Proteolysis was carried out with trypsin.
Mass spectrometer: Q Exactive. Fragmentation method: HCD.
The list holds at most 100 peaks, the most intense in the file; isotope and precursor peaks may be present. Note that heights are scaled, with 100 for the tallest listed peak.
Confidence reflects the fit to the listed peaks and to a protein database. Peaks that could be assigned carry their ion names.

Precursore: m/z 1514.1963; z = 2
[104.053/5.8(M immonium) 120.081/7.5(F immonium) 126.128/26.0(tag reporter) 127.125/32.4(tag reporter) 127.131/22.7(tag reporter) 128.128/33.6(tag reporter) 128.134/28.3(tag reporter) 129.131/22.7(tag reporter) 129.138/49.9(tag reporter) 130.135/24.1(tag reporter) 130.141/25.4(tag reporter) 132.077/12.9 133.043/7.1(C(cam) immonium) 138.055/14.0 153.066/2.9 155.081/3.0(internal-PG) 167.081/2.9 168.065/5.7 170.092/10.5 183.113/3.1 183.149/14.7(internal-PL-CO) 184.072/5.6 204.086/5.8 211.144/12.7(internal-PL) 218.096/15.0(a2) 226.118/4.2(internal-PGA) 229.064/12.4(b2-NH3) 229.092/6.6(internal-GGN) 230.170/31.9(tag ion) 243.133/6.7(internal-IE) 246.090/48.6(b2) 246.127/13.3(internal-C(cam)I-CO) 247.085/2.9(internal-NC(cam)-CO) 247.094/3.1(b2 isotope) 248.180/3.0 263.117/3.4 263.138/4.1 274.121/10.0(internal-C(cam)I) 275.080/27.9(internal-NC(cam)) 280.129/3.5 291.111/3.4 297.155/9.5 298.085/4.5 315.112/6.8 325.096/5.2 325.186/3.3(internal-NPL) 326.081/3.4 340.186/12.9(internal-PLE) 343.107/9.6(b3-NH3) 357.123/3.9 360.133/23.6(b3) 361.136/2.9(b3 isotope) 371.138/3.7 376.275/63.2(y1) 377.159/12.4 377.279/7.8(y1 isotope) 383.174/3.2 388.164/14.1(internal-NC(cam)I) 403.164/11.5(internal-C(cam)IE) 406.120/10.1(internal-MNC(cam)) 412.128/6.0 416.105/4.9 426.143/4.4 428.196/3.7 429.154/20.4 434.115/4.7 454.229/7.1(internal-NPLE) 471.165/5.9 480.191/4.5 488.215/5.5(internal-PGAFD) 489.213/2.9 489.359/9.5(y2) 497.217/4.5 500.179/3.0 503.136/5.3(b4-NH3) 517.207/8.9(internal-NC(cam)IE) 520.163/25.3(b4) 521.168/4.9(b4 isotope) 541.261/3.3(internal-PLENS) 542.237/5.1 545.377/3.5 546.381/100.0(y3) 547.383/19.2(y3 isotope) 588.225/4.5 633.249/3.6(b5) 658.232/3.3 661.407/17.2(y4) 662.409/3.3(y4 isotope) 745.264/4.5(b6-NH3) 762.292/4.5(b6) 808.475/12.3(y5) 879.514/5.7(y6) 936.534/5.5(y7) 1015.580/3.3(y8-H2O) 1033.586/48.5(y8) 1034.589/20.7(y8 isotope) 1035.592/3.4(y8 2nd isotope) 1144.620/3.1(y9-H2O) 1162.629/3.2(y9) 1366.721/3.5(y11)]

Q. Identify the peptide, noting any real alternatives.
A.
1) NMNC(cam)IEMGGNPLENSGFEPGAFDGLK(tmt) (0.99)

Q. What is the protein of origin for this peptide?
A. Biglycan (BGN, P21810), residues 184 to 209.

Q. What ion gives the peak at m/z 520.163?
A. The annotation at m/z 520.163 is b4, which stands for the first 4 residues (NMNC), charge 1+.

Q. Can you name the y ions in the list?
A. y1, y2, y3, y4, y5, y6, y7, y8, y9 and y11.